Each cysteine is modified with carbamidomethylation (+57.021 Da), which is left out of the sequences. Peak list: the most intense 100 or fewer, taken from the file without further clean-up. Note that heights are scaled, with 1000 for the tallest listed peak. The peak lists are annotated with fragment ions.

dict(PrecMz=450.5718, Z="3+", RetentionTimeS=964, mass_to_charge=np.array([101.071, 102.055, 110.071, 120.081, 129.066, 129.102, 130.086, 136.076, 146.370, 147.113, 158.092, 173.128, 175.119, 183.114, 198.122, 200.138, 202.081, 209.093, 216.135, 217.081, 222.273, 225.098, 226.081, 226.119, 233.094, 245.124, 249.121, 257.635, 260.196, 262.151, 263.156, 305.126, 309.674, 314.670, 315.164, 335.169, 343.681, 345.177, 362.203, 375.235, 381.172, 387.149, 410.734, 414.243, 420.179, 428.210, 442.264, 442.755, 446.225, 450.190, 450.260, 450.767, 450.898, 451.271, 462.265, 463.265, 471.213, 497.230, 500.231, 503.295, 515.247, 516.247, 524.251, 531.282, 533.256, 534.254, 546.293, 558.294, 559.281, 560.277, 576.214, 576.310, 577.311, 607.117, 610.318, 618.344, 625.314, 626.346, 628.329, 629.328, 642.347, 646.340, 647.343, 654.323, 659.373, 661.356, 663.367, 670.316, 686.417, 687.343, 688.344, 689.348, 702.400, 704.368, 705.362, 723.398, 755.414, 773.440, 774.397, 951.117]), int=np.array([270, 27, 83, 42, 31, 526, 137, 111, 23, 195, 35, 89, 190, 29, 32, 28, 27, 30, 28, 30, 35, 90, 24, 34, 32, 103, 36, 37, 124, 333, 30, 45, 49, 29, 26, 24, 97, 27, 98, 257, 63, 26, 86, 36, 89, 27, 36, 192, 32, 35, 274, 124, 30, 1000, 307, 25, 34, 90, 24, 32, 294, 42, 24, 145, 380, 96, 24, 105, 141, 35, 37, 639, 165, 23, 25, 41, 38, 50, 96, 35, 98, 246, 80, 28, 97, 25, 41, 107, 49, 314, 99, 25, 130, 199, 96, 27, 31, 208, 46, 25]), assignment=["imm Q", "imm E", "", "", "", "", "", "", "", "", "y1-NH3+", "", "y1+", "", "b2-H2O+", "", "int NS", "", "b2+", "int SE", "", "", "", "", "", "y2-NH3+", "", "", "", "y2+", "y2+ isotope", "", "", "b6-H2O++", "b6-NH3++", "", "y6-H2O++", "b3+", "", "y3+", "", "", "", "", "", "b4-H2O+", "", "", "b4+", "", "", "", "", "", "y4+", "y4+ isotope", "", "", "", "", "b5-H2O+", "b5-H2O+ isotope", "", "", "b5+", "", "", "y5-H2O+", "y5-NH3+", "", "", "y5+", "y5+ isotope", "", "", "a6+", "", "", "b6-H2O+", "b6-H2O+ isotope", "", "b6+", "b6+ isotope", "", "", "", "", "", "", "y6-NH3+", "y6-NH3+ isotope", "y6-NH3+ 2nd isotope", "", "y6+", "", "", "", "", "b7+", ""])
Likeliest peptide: KSETSIQNSISR - firm
Modifications: none
Molecular formula: C54H96N18O22
Calculated monoisotopic mass: 1348.6947 Da
Intensity explained: 47%
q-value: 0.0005
Source protein: 3-hydroxyacyl-CoA dehydrogenase (PSYICH_LOCUS1880, A0A9P0CG67)
Species: Psylliodes chrysocephalus
Neutral mass: 1348.694 Da
Order not fixed by the main ion series: K1-S2

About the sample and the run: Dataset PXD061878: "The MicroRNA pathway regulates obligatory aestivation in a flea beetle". Taxonomy: Psylliodes chrysocephalus. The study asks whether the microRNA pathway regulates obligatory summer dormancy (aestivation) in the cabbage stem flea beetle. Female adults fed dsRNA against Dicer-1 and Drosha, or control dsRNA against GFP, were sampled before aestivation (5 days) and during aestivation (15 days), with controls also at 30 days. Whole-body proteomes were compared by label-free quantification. The sample: material: whole body, adult females (pool of 4). Digestion enzyme: trypsin. Instrument: Q Exactive; fragmentation: HCD.